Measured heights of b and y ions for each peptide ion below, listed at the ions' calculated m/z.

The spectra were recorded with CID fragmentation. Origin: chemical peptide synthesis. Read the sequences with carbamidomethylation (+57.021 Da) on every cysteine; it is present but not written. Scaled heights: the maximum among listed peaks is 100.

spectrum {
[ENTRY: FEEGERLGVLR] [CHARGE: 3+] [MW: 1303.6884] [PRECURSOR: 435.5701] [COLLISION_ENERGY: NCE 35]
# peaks
277.118: 22 = b2 | 357.243: 2 = y6++ | 406.161: 3 = b3 | 421.764: 2 = y7++ | 444.293: 2 = y4 |
450.275: 15 = y8++ | 514.796: 100 = y9++ | 579.317: 19 = y10++
}

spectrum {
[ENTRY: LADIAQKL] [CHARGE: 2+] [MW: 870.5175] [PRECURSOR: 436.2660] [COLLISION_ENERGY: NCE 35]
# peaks
132.102: 8 = y1 | 185.128: 37 = b2 | 260.197: 16 = y2 | 300.155: 25 = b3 | 344.205: 2 = y6++ |
370.719: 27 = b7++ | 379.724: 11 = y7++ | 388.255: 17 = y3 | 413.239: 75 = b4 | 459.293: 54 = y4 |
484.277: 13 = b5 | 572.377: 21 = y5 | 612.335: 23 = b6 | 687.404: 100 = y6 | 740.430: 25 = b7 |
758.441: 15 = y7
}

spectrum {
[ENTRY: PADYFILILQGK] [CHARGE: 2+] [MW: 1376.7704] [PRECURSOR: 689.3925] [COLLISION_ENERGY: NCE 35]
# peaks
204.134: 6 = y2 | 284.124: 43 = b3 | 332.193: 21 = y3 | 445.277: 69 = y4 | 447.187: 29 = b4 |
558.361: 71 = y5 | 594.256: 47 = b5 | 605.348: 1 = y10++ | 640.866: 1 = y11++ | 671.445: 100 = y6 |
707.340: 39 = b6 | 784.529: 91 = y7 | 820.424: 55 = b7 | 931.598: 81 = y8 | 933.508: 51 = b8 |
1046.592: 30 = b9 | 1094.661: 26 = y9 | 1174.651: 15 = b10 | 1209.688: 52 = y10 | 1231.672: 3 = b11 |
1280.725: 13 = y11
}